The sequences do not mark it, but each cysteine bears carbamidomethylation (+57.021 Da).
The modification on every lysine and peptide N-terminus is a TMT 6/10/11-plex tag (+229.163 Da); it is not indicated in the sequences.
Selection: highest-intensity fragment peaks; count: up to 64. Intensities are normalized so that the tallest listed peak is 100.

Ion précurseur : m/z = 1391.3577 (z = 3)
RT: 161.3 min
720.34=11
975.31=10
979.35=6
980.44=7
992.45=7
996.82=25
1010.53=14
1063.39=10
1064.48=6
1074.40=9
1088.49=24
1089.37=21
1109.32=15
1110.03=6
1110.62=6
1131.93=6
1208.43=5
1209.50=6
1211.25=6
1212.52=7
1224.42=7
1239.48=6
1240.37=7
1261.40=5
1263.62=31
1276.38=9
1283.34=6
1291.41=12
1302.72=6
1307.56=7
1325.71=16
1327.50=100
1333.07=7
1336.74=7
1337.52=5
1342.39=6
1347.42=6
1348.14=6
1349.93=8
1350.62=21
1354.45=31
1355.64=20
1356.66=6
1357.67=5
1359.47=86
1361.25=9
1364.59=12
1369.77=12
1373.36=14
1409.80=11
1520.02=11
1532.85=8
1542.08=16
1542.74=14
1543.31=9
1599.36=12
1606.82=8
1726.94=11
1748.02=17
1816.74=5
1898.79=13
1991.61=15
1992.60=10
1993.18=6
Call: NYNVPYEPDSVVM[Oxidation]AEAPVGVETDLIDVGFTDDVK, 90%
Chemical formula: C180[13C]8H289N39[15N]2O63S; Monoisotopic mass: 4171.0601 Da; Matched intensity: 13%; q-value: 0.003; From protein: IST1 homolog (Ist1, Q9CX00); Protein's organism: Mus musculus; Measured neutral mass: 4171.051 Da
Assigned peaks:
- 720.34: b4
- 980.44: b6
- 992.45: y7-H2O
- 1010.53: y7
- 1074.40: y18^2+
- 1109.32: b7 or y8
- 1110.03: y19^2+
- 1224.42: y9
- 1333.07: y23^2+
- 1606.82: b12
- 1726.94: y30^2+
- 1898.79: b33^2+

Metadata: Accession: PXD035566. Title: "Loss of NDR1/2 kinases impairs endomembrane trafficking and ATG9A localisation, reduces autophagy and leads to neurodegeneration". Biological source: Mus musculus. The protease here was trypsin. Spectra were acquired by CID fragmentation; the instrument was Orbitrap Eclipse. Fragment tolerance: 0.5 m/z.